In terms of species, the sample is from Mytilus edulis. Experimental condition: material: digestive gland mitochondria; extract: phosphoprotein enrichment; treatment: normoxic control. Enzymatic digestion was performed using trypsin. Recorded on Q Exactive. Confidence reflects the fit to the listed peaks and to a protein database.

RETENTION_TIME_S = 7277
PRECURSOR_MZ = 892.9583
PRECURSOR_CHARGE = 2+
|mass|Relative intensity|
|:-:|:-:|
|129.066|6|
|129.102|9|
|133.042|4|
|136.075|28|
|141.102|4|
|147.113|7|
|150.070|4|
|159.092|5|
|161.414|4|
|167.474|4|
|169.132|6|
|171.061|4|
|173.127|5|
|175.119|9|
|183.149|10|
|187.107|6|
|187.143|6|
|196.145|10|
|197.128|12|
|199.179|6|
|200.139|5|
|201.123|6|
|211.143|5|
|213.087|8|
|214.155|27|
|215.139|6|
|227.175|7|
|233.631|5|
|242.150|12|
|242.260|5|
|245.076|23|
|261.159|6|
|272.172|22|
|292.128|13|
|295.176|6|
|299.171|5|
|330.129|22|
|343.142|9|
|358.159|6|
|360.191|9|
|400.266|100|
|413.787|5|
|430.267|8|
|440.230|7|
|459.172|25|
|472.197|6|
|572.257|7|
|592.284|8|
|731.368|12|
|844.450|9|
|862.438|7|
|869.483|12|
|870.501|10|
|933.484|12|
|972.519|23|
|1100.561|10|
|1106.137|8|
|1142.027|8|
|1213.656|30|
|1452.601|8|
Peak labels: 147.113 = y1 | 400.266 = y3 | 731.368 = y6 | 844.450 = y7 | 972.519 = y8 | 1100.561 = y9 | 1213.656 = y10 | 330.129 = b3 | 459.172 = b4 | 572.257 = b5 | 129.102 = y1-H2O | 187.107 = a2 | 358.159 = internal-DEI
Call: DVDEILQQLSEDPRK, firm, 99%
Molecular formula: C75H125N21O29
Monoisotopic mass: 1783.8952 Da
Precursor error: +3.8 ppm
Bond coverage: 9 of 14
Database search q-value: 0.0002
From protein: Sperm-associated antigen 17 (MEDL_44394, A0A8S3TS66)
Residues: 584-598
Protein's organism: Mytilus edulis
Precursor neutral mass: 1783.902 Da
Residues the ladder does not order: D1-D3, S10-D12, P13-R14